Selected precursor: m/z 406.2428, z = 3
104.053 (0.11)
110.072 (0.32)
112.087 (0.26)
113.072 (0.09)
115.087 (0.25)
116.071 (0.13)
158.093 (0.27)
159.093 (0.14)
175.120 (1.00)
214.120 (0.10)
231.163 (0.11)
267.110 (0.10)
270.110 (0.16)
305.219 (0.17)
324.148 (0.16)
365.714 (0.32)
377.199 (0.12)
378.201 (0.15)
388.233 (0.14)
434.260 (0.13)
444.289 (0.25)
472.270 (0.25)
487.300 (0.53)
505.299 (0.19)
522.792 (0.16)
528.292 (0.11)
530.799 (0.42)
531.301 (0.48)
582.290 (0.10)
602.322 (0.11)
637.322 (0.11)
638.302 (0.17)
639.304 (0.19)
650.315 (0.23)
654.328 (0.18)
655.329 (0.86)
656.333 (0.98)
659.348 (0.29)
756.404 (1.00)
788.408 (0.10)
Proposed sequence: [TMTpro]-RPGDVNVR, almost certain
Elemental formula: C45[13C]7H90N16[15N]2O15 | Backbone bonds with an ion: 6 of 7 | Species: Mus musculus | Observed mass: 1215.707 Da | Order not fixed by the main ion series: G3-D4
Fragment ions: 175.120 = y1, 756.404 = y7, 487.300 = y4, 365.714 = b4^2, 659.348 = y6, 158.093 = y1-NH3, 112.087 = immonium R-NH3, 472.270 = b6^2, 270.110 = int(PGD), 388.233 = y3, 231.163 = b1^2, 582.290 = int(PGDVNV)

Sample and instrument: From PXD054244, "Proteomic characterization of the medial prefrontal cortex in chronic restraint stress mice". Taxon: Mus musculus. Experimental condition: material: medial prefrontal cortex. Cleaved with trypsin. Instrument: Orbitrap Fusion Lumos.